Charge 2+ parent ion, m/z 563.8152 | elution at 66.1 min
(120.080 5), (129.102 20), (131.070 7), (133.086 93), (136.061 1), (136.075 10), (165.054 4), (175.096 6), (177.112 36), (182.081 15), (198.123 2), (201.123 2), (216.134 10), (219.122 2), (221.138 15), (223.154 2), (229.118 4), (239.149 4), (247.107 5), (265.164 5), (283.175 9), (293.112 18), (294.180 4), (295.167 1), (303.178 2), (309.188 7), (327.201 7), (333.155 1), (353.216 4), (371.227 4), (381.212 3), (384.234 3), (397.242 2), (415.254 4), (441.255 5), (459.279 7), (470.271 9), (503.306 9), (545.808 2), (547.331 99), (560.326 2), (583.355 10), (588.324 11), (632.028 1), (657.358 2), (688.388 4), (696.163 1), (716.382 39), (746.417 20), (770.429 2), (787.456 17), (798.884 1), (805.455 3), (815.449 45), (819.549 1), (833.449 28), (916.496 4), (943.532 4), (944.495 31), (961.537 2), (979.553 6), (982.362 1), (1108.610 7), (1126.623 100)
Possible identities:
#1 RVVDIYSKF: confident, 99%
Modifications: none
Calculated monoisotopic mass: 1125.6182 Da
Precursor error: -2.1 ppm
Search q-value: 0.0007
Protein: 5'-AMP-activated protein kinase subunit gamma-1 (PRKAG1, P54619)
Location: 236-244
Species: Homo sapiens
Observed mass: 1125.616 Da
Residues whose order the peaks leave open: R1-D4
Annotated peaks: F immonium 120.080, Y immonium 136.075, b2-NH3 239.149, b5-H2O++ 283.175, y2 294.180, y3 381.212, b4 470.271, b5 583.355, y5 657.358, b6 746.417, a7 805.455, b7 833.449, b8-H2O 943.532, b8 961.537, p 1126.623
Likely interfering peptide: RVQGFQVEY, 2+, precursor 563.29. Ions: y1 182.081, b3 384.234, b4 441.255, b5 588.324, b6 716.382, b7 815.449, b8 944.495

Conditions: Source species: Homo sapiens. The study examines how the CDK4/6 inhibitor abemaciclib remodels the MHC class I immunopeptidome of breast cancer cells. This dataset covers HR+ CAMA-1 cells treated with abemaciclib or DMSO vehicle, with MHC-I associated peptides analysed by label-free LC-MS/MS. The sample: strain: CAMA-1; material: cell line; health: breast adenocarcinoma (HR+); treatment: vehicle (DMSO). No protease digestion was performed before the peptides were measured. Acquisition was done on LTQ FT.